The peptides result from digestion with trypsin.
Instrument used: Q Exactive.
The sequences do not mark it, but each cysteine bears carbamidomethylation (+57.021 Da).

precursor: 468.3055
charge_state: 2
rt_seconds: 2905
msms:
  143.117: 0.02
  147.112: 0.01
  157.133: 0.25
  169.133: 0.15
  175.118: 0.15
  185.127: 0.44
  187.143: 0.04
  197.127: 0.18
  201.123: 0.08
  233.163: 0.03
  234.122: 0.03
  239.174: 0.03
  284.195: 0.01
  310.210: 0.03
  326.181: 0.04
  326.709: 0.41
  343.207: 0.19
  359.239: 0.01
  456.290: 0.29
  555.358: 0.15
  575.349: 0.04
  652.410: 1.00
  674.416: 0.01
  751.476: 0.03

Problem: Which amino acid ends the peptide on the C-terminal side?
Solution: R (arginine).

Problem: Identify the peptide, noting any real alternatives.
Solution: AIVPVLPAR - 0.99

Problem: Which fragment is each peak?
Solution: 175.118 y1+, 343.207 y3+, 456.290 y4+, 555.358 y5+, 652.410 y6+, 326.709 y6++, 751.476 y7+, 185.127 b2+, 284.195 b3+, 326.181 y3-NH3+, 157.133 a2+, 169.133 internal VP-CO, 197.127 internal VP, 310.210 internal IVP

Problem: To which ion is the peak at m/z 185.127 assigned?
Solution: Ion b2+ is the peak at m/z 185.127: the first 2 residues (AI), charge 1+.

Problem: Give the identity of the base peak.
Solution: That peak, m/z 652.410, is y6+: the last 6 residues (PVLPAR), charge 1+.

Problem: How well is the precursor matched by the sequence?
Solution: Taking 468.3055 as the calculated m/z, the error equals +0.1 ppm.

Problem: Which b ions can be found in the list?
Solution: b2 and b3.